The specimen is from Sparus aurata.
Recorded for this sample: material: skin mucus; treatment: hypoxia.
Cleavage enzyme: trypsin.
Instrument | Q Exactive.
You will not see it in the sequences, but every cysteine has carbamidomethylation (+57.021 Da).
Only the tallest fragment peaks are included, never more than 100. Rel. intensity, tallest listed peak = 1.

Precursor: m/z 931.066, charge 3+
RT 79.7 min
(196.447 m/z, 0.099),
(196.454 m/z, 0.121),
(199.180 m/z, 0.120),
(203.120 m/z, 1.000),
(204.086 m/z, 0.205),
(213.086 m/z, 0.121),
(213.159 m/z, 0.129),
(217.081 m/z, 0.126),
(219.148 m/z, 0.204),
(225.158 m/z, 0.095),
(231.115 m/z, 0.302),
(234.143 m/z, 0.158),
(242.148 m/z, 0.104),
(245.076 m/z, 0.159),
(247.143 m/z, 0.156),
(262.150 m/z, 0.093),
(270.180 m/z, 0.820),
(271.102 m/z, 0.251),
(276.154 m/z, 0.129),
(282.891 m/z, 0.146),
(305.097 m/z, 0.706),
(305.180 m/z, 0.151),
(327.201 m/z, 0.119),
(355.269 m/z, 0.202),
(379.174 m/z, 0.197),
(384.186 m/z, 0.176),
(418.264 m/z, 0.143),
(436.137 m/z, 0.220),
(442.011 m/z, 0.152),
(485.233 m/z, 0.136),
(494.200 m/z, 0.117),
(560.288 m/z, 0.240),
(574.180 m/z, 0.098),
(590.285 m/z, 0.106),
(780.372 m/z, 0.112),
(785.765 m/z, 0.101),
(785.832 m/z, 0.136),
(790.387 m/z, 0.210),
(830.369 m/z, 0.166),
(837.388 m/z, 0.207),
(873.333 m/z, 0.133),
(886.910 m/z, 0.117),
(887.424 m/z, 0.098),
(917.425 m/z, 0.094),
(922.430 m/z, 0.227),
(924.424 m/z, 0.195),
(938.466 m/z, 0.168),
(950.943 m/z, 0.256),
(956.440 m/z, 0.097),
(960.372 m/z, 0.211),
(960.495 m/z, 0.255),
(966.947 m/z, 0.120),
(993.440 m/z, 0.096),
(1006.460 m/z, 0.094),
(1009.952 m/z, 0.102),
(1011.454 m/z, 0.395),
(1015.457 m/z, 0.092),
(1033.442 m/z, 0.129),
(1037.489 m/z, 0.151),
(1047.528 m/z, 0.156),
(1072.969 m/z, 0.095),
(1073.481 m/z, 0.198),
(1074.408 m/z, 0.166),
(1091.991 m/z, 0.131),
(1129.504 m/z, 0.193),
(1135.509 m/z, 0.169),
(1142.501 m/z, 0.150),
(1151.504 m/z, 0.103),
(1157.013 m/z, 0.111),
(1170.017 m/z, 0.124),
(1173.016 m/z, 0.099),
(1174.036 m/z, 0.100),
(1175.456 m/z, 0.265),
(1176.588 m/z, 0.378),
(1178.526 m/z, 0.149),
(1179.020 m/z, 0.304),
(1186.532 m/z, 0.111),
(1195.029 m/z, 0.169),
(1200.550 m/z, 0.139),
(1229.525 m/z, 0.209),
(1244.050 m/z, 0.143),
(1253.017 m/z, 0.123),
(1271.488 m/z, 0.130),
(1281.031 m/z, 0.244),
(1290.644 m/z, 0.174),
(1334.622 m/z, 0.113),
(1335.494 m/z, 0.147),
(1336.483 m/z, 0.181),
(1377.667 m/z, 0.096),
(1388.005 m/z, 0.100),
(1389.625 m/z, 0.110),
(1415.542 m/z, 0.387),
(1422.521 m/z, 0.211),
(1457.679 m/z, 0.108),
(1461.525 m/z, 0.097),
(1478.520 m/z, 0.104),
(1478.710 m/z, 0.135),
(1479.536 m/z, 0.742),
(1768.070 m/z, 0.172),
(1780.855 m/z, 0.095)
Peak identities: 234.143 y_2 | 305.180 y_3 | 418.264 y_4 | 790.387 y_8 | 960.495 y_10 | 1047.528 y_11 | 1457.679 y_15 | 830.369 y_17^2+ | 886.910 y_18^2+ | 922.430 y_19^2+ | 950.943 y_20^2+ | 1015.457 y_21^2+ | 1072.969 y_22^2+ | 1281.031 y_26^2+ | 231.115 b_2 | 1006.460 y_21-H2O^2+ | 203.120 a_2 | 242.148 internal GAL
Peptide matches: {"MVGDDEDEGALSDSEGHSGLAADDLASK": "firm"}
Modified residues: none | Backbone bonds with an ion: 14 of 27 | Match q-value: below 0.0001 | Protein: Protein phosphatase 1, regulatory (inhibitor) subunit 2 (ppp1r2, A0A671Z4H0) | Residues: 81-108 | Order not fixed by the main ion series: M1-V2, G3-E6, S12-D13, S14-H17, G19-L20, A21-D24, S27-K28